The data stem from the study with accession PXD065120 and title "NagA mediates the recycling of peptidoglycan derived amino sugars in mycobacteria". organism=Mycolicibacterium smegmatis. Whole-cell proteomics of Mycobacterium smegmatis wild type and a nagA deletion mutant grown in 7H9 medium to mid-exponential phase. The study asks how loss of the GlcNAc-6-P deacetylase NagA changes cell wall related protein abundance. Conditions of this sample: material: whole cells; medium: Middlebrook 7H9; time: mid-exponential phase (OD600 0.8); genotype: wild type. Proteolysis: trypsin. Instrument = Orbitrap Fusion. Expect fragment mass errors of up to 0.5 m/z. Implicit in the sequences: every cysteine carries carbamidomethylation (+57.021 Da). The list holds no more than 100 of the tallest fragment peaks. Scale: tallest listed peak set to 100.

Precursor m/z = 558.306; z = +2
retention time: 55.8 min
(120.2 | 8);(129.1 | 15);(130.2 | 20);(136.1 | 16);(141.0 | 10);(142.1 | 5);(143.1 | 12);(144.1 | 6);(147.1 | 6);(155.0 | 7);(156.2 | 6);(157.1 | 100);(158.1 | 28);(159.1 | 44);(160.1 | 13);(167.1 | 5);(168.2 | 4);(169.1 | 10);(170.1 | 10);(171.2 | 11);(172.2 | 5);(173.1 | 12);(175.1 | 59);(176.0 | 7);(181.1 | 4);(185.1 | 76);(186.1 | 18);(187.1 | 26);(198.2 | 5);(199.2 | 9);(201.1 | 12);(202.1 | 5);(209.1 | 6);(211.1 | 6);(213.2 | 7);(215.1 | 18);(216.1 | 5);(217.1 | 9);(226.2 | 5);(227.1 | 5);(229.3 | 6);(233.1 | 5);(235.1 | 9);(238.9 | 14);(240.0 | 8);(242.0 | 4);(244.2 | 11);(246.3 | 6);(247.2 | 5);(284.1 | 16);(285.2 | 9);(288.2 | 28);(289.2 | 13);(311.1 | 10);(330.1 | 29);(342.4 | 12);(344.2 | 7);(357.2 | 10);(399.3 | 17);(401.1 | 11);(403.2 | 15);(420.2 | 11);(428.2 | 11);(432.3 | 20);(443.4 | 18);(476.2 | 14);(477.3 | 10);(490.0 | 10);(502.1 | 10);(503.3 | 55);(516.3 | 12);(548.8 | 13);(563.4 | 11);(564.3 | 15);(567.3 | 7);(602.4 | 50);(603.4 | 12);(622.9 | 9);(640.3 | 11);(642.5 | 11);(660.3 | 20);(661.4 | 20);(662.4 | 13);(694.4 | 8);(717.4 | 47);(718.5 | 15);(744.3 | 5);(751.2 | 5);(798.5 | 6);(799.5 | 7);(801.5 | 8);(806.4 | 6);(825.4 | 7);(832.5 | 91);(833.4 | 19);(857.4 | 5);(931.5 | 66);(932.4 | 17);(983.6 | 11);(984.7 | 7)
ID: ALVDDVAASVR
Assignment confidence: 99%
Theoretical neutral mass: 1114.5982 Da | Share of listed intensity explained: 43% | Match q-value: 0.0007 | Protein match: Histidinol-phosphate aminotransferase (hisC, A0QX82) | Location: 46-56 | Species: Mycolicibacterium smegmatis | Neutral mass: 1114.597 Da
Peak identities:
157.1: a2 or y1-H2O
832.5: y8
185.1: b2
931.5: y9
175.1: y1
503.3: y5
602.4: y6
717.4: y7
432.3: y4
833.4: y8 M+1
932.4: y9 M+1
399.3: b4
284.1: b3
718.5: y7 M+1
603.4: y6 M+1
344.2: y3-NH3
167.1: b2-H2O